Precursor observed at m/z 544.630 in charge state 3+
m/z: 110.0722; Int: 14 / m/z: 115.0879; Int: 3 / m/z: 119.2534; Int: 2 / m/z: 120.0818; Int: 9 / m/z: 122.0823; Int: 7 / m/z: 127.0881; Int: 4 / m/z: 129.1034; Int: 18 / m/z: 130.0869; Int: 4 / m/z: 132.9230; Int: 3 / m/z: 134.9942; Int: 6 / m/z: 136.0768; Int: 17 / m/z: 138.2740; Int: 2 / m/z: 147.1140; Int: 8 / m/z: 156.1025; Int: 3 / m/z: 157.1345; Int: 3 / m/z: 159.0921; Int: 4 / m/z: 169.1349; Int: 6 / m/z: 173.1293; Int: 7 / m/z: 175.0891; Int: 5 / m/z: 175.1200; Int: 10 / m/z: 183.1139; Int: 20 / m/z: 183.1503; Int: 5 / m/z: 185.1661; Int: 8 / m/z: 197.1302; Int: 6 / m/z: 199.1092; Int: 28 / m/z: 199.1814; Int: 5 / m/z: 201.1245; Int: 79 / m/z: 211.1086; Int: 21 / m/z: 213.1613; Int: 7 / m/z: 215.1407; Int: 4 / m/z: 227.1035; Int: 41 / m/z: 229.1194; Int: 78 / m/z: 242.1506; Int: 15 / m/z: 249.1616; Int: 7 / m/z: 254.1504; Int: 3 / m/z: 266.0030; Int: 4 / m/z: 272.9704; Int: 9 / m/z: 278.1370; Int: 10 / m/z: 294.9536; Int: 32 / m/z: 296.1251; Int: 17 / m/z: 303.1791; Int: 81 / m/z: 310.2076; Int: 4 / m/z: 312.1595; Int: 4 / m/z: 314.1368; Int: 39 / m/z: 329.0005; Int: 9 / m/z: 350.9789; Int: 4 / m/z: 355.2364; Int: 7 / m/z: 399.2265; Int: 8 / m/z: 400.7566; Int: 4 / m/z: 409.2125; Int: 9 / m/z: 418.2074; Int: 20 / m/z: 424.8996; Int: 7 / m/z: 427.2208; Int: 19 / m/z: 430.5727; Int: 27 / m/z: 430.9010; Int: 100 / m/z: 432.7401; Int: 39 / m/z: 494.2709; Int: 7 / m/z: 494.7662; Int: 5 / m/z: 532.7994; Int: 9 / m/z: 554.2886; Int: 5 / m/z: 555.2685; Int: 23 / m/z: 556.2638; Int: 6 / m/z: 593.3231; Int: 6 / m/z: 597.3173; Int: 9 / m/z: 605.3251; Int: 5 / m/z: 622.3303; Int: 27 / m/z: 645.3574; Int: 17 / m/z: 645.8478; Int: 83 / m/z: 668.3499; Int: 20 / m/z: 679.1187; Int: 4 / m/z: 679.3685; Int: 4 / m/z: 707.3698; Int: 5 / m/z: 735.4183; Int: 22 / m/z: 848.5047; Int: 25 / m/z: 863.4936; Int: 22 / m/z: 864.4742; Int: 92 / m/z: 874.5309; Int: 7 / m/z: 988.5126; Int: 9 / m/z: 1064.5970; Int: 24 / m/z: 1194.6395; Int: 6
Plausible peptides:
1. EVLPESLPVLHN[+0.9840]QR (probable, 90%)
Modified residues: deamidation on N12; Elemental formula: C72H118N20O23; Calculated mass: 1630.8679 Da; Intensity explained: 65%; Protein: HAUS augmin-like complex subunit 6 (HAUS6, Q7Z4H7); Species: Homo sapiens
Fragment matches: 110.07 (imm(H)); 169.13 (internal PV-CO); 175.12 (y1); 185.17 (internal VL-CO); 197.13 (internal PV); 199.11 (internal PE-CO); 201.12 (a2); 211.11 (b2-H2O); 213.16 (internal VL); 227.10 (internal PE); 229.12 (b2); 278.14 (y4^2); 296.13 (internal PES-H2O); 303.18 (y2); 314.14 (internal PES); 418.21 (y3); 427.22 (internal LPES); 430.90 (y11^3); 432.74 (y7^2); 532.80 (y9^2); 555.27 (y4); 597.32 (y10^2); 645.85 (y11^2); 668.35 (y5); 864.47 (y7); 1064.60 (y9)

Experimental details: The biological material was derived from Homo sapiens. Proteins were cut into peptides with trypsin. MS2 fragmentation method: HCD.